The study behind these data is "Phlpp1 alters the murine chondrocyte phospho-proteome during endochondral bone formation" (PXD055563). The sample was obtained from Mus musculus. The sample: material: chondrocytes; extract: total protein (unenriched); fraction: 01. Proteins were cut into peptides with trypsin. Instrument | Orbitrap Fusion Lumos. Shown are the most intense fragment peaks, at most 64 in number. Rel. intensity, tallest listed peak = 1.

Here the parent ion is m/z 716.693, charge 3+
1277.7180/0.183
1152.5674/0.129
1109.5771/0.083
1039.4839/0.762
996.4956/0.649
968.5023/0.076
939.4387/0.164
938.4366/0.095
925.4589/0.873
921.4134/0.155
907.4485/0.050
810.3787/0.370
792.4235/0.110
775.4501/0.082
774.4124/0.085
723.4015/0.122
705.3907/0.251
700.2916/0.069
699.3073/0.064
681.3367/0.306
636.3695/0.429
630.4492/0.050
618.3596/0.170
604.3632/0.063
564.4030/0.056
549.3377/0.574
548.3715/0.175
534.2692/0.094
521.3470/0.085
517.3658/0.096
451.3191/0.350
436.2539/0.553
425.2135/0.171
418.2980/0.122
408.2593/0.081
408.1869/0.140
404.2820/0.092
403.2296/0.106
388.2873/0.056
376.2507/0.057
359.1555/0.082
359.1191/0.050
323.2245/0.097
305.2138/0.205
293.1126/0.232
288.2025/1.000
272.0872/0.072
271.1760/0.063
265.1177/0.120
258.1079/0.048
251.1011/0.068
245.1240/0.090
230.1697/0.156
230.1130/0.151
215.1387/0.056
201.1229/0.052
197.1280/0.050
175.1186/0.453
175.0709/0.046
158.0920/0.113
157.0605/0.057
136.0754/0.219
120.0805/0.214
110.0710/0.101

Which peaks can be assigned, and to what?
ion	m/z
y1	175.1186
y2	288.2025
y3	403.2296
y4	534.2692
y5	681.3367
y6	810.3787
y7	938.4366
y8	1039.4839
y9	1152.5674
b1	436.2539
b2	549.3377
b3	636.3695
b4	723.4015
b6	925.4589
b7	996.4956
b8	1109.5771
y1-NH3	158.0920
y2-NH3	271.1760
y7-NH3	921.4134
b3-H2O	618.3596
b4-H2O	705.3907
b5-H2O	792.4235
b6-H2O	907.4485
a1	408.2593
a2	521.3470
a7	968.5023
internal SS-H2O	157.0605
internal SS	175.0709
internal IT-H2O	197.1280
internal IS	201.1229
internal IT	215.1387
internal TQ	230.1130
internal QE	258.1079
internal TQE	359.1555
imm. F	120.0805
intact tag	305.2138

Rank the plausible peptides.
#1 (+304.21)-MISSSDAITQEFMDLR (firm, 99%)

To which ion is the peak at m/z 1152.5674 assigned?
m/z 1152.5674 is due to y9, that is, the last 9 residues (ITQEFMDLR), charge 1+.

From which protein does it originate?
Microtubule-actin cross-linking factor 1, isoforms 1/2/3/4 (Macf1, Q9QXZ0), residues 1374 to 1389.

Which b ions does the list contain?
b1, b2, b3, b4, b6, b7 and b8.

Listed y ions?
y1, y2, y3, y4, y5, y6, y7, y8 and y9.